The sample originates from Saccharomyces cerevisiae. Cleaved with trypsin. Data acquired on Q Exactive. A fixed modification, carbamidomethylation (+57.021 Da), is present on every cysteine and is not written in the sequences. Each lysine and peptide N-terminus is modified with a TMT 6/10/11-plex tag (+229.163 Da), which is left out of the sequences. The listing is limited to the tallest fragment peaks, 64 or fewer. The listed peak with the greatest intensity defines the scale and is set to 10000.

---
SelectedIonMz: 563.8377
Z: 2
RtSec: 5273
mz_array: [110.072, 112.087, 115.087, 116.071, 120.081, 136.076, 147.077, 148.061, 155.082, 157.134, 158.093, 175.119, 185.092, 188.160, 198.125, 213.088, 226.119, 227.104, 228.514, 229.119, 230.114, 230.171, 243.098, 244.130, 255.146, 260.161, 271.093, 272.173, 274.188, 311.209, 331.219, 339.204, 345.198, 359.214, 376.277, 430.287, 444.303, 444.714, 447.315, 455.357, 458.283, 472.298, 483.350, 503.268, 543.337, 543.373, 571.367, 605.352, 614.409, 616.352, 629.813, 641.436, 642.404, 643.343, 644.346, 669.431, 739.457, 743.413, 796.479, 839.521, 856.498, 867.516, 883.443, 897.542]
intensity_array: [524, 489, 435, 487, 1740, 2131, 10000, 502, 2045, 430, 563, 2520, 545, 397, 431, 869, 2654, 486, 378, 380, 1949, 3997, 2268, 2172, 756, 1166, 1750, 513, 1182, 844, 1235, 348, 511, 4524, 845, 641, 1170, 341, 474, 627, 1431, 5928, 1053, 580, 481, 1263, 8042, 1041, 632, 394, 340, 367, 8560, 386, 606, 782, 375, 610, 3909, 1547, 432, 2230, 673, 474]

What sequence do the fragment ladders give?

The precursor at m/z 563.8377, charge 2+, has a neutral mass of 1125.661 Da.

Here is the b series, read from the N-terminus and starting from a proton (1.007):
b1 359.214: +358.207 = E with the terminal +229.16
b2 472.298: +113.084 = L/I
b3 571.367: +99.069 = V
b4 642.404: +71.037 = A
b5 739.457: +97.053 = P
b6 796.479: +57.022 = G
b7 867.516: +71.037 = A
How far from the last b ion to MH+ minus water? 241.14 = a gap that may be L/I + Q (this step gives no order)

Together the steps give ELVAPGA<241.14>, with each open stretch written as its mass. Each L may be isoleucine.

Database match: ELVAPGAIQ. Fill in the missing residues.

IQ weighs 241.143, for the gap of 241.14.
The peptide's calculated mass is 1125.660 Da.

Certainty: firm
Peak labels:
y1	147.077
internal-PG	155.082
internal-APG	226.119
whole tag	230.171
y2	260.161
a1	331.219
internal-PGAI	339.204
b1	359.214
a2	444.303
b2	472.298
a3	543.373
b3	571.367
a4	614.409
b4	642.404
b5	739.457
b6	796.479
a7	839.521
b7	867.516